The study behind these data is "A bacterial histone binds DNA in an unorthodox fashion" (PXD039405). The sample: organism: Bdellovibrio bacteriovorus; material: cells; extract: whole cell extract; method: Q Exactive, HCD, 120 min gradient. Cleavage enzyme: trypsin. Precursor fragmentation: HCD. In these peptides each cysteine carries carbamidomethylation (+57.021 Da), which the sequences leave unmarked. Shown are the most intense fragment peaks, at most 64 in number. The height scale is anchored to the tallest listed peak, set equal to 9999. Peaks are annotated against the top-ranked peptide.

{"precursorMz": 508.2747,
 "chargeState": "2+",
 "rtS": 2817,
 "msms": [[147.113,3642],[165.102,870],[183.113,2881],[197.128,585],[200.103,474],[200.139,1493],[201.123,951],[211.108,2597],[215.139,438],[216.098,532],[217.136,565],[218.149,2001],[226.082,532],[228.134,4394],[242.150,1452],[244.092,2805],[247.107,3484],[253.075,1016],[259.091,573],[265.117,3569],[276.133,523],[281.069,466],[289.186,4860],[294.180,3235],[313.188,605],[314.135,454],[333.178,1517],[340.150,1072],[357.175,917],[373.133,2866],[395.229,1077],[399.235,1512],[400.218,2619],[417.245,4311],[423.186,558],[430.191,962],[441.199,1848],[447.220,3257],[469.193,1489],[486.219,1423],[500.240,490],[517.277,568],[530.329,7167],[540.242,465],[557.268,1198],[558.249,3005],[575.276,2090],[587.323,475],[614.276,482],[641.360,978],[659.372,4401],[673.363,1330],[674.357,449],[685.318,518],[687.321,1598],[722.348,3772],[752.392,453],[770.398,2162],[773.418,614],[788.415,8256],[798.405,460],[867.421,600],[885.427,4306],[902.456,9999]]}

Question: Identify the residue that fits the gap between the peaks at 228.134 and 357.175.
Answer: A difference of 129.041 is observed; it matches glutamate (E), residue mass 129.043.

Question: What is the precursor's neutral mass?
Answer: Subtract 1.00728 from the m/z and multiply the result by 2: 1014.535 Da.

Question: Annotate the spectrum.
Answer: {"y1": 147.11, "int QA": 200.10, "a2": 200.14, "y2-NH3": 201.12, "b2-NH3": 211.11, "int NE-CO": 216.10, "y2": 218.15, "int NE-H2O": 226.08, "b2": 228.13, "int IQ": 242.15, "int NE": 244.09, "int EE": 259.09, "y3": 289.19, "int IQA": 313.19, "b3-NH3": 340.15, "b3": 357.18, "int NEE": 373.13, "y4-H2O": 399.24, "y4-NH3": 400.22, "y4": 417.25, "b4-NH3": 469.19, "b4": 486.22, "y5": 530.33, "y6-H2O": 641.36, "y6": 659.37, "y7-H2O": 770.40, "y7": 788.42, "b7": 798.41, "y8-NH3": 885.43, "y8": 902.46}

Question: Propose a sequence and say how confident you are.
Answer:
- INEEIQAAK [firm, 99%]

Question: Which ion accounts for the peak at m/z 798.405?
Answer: The annotation at m/z 798.405 is b7, which stands for the first 7 residues (INEEIQA), charge 1+.

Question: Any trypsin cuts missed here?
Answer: No, none.